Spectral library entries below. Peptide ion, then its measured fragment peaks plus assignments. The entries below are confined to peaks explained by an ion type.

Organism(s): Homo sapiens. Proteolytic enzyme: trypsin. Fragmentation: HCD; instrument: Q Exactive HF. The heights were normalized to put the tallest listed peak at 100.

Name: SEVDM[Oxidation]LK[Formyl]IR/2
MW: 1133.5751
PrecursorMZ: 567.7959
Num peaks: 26
102.055 4 immonium E
158.092 3 y1-NH3
175.119 30 y1
189.087 63 a2
199.071 3 b2-H2O
201.124 6 int(EV-CO)
215.102 4 int(VD)
217.081 100 b2
229.118 3 int(EV)
263.069 7 int(DM[Oxidation])
288.202 15 y2
316.149 3 b3
320.710 5 y5-CH4SO^2
352.708 4 y5^2
362.137 5 int(VDM[Oxidation])
431.176 3 b4
444.292 28 y3
535.795 4 precursor-CH4SO^2
557.376 29 y4
640.413 20 y5-CH4SO
704.412 23 y5
755.440 55 y6-CH4SO
801.431 3 y6-H2O
819.438 58 y6
854.509 34 y7-CH4SO
918.507 32 y7
Match probability: 90%

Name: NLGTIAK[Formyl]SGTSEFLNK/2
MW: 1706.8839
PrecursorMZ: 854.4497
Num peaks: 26
102.056 12 immonium E
120.081 27 immonium F
129.102 24 y1-H2O
130.086 11 y1-NH3
147.113 14 y1
171.113 14 int(LG)
200.139 100 a2
211.108 15 b2-NH3
228.134 95 b2
244.129 11 y2-NH3
254.150 28 int(LGT-H2O)
261.156 26 y2
268.129 9 b3-NH3
272.160 11 int(LGT)
285.155 24 b3
368.192 46 b4-H2O
374.239 18 y3
386.203 28 b4
481.276 25 b5-H2O
521.309 19 y4
737.384 16 y6
895.450 29 y8
982.486 59 y9
1138.577 41 y10
1209.611 58 y11
1480.772 14 y14
Match probability: 90%